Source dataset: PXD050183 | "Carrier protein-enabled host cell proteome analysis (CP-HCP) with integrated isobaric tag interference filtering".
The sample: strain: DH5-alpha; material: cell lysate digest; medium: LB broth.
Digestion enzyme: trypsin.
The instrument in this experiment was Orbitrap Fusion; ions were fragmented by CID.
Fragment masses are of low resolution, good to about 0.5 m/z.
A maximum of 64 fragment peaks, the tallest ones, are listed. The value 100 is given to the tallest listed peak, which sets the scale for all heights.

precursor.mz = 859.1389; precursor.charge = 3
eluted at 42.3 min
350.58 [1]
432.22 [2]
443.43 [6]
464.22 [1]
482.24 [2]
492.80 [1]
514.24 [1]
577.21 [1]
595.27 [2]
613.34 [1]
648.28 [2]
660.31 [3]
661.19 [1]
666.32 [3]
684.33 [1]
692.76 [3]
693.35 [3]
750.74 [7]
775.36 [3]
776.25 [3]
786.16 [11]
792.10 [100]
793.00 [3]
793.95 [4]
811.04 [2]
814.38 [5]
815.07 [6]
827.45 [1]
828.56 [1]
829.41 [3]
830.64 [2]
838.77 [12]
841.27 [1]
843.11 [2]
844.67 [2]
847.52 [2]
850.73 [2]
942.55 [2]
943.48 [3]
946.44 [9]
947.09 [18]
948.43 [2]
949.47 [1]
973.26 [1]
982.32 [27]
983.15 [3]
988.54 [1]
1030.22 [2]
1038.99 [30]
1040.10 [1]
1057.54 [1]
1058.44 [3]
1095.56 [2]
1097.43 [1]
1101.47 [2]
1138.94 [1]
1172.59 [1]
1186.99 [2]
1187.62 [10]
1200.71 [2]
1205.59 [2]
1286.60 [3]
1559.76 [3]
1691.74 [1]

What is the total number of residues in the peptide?
Peptide length = 22 residues.

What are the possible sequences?
1. TTPSIIAYTQDGETLVGQPAK[TMT6plex]R - 0.99

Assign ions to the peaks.
y6^2 (443.43) | y12^2 (750.74) | y13^2 (814.38) | y15^2 (946.44) | y16^2 (982.32) | y17^2 (1038.99) | y18^2 (1095.56) | y20^2 (1187.62) | y20^3 (792.10) | b8 (847.52) | b5-H2O (482.24) | b6-H2O (595.27) | b7-H2O (666.32) | b8-H2O (829.41) | b10-H2O (1058.44) | y20-H2O^3 or y20-NH3^3 (786.16)

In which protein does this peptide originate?
Chaperone protein DnaK (dnaK, P0A6Z0), residues 35 to 56.

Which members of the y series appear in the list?
y6, y12, y13, y15, y16, y17, y18 and y20.

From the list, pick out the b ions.
b8.